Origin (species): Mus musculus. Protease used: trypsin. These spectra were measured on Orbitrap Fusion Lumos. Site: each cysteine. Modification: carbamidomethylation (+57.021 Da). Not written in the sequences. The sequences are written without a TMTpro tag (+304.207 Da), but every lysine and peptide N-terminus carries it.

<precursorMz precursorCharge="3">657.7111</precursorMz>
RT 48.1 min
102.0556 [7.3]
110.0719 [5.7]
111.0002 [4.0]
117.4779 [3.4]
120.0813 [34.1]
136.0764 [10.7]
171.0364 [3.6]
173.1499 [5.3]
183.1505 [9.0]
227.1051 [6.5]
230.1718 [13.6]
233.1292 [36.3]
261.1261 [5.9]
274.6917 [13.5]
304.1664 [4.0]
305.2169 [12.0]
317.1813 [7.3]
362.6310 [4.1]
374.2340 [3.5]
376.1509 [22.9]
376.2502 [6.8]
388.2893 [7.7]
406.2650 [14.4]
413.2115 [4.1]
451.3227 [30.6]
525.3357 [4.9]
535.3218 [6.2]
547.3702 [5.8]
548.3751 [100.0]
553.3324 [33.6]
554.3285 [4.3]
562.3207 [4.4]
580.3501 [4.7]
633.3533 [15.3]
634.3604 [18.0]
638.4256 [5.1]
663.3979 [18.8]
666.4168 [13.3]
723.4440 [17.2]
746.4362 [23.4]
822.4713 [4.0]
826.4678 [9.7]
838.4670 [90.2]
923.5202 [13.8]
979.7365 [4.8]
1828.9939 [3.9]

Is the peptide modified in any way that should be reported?
Negative.

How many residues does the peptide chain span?
12 residues long.

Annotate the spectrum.
- immonium F, 120.0813
- immonium Y, 136.0764
- PY-CO internal, 233.1292
- PY internal, 261.1261
- y2++, 274.6917
- intact tag, 305.2169
- PYD internal, 376.1509
- b1+, 406.2650
- y1+, 451.3227
- a2+, 525.3357
- b2-H2O+, 535.3218
- y2+, 548.3751
- b2+, 553.3324
- a3+, 638.4256
- y3+, 663.3979
- b3+, 666.4168
- b4+, 723.4440
- y4+, 826.4678
- b5+, 838.4670
- y5+, 923.5202

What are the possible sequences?
* TFLGDPIPYDPK - secure

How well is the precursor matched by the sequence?
Theoretical m/z = 657.7076, thus error = +5.3 ppm.

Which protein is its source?
DGAT1/2-independent enzyme synthesizing storage lipids (Tmem68, Q9D850), residues 275 to 286.

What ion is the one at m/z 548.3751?
The annotation at m/z 548.3751 is y2+, which stands for the last 2 residues (PK), charge 1+.